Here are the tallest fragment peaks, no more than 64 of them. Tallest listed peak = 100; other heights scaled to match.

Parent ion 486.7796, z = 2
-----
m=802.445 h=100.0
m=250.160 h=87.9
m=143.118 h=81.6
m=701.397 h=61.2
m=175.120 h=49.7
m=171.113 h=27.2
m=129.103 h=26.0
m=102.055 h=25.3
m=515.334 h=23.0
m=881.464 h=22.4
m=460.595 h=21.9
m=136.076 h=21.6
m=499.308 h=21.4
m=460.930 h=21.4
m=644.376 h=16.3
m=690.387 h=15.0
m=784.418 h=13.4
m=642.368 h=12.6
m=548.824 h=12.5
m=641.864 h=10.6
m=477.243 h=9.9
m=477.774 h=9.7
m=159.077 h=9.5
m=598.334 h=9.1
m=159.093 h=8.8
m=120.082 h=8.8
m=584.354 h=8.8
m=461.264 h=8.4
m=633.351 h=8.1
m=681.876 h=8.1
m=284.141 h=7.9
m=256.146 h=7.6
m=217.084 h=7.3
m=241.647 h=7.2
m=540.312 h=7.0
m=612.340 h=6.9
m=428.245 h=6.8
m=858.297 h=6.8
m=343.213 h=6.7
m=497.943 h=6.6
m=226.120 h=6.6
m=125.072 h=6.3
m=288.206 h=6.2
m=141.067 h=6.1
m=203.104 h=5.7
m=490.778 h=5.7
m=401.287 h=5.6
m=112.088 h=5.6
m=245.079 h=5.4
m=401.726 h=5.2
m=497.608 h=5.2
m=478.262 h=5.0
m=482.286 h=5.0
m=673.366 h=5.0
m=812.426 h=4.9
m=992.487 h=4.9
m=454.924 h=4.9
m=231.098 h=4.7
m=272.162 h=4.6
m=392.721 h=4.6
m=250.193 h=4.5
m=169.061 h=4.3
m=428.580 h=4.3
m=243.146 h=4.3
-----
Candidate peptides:
1) GITGENLLR (confident)
Modifications: none
Molecular formula: C41H73N13O14
Calculated monoisotopic mass: 971.5400 Da
Protein match: Small ribosomal subunit protein uS4 (rpsD, A0A1M6GAD1)
Position in protein: 86-94
Cleavage: one end was not made by the enzyme
Labelled peaks: 802.445 is y(7), 143.118 is a(2), 701.397 is y(6), 175.120 is y(1), 171.113 is b(2), 102.055 is immonium E, 515.334 is y(4), 644.376 is y(5), 477.774 is precursor-H2O++, 159.077 is internal TG, 288.206 is y(2), 141.067 is internal TG-H2O, 401.287 is y(3), 112.088 is immonium R-NH3, 401.726 is y(7)++, 478.262 is precursor-NH3++, 272.162 is b(3), 392.721 is y(7)-H2O++

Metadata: The sample is from Desulfofundulus sp. TPOSR. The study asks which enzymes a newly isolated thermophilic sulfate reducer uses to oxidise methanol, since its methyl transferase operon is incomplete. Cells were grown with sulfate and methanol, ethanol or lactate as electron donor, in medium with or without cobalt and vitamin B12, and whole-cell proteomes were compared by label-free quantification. Sample details: strain: TPOSR (DSM 110707); genome: GCF_011393055.1; material: cells; treatment: lactate (20 mM) as electron donor; time: mid-exponential phase. Enzyme: trypsin. Peptides were fragmented with HCD and the spectra were recorded on Orbitrap Exploris 480.